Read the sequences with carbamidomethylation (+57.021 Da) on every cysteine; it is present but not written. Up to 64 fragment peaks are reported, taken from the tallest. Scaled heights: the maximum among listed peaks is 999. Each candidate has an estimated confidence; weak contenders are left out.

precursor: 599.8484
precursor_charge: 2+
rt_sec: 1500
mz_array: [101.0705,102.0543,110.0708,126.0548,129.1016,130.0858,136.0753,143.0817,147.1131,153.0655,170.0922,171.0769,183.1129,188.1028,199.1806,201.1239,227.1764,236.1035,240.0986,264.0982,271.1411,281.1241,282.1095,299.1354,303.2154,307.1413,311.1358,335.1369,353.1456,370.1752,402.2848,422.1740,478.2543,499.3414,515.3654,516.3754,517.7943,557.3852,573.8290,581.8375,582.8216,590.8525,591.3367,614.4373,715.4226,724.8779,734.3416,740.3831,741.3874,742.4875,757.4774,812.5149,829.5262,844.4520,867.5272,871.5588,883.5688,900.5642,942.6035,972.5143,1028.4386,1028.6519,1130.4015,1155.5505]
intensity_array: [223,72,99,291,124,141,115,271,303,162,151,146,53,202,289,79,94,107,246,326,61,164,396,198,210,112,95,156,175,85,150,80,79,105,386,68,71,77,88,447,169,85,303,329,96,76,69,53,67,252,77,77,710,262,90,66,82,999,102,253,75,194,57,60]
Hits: {"[Acetyl]-QQASQVLVRK": 0.99}
Molecular formula: C51H91N17O16
Calculated mass: 1197.6830 Da
Error: -0.6 ppm
Explained intensity: 51%
Cleavages seen: 9 of 9
Protein match: Vitamin K-dependent protein S (PROS1, P07225)
Location: 30-39
Precursor neutral mass: 1197.682 Da
Stretches of unproven order: none
Explained peaks:
- immonium Q, 101.0705
- y1-H2O+, 129.1016
- y1-NH3+, 130.0858
- a1+, 143.0817
- y1+, 147.1131
- b1+, 171.0769
- a2+, 271.1411
- b2-H2O+, 281.1241
- b2-NH3+, 282.1095
- b2+, 299.1354
- y2+, 303.2154
- b3-NH3+, 353.1456
- b3+, 370.1752
- y3+, 402.2848
- y4+, 515.3654
- b9-H2O++, 517.7943
- precursor-H2O++, 590.8525
- precursor-NH3++, 591.3367
- y5+, 614.4373
- y6+, 742.4875
- y7+, 829.5262
- y8+, 900.5642

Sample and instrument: Source organism: Homo sapiens. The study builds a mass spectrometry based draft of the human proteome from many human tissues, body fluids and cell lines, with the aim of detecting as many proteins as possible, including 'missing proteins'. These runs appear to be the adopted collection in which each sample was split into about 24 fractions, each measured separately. Cleaved with trypsin. Peptide fragmentation: HCD.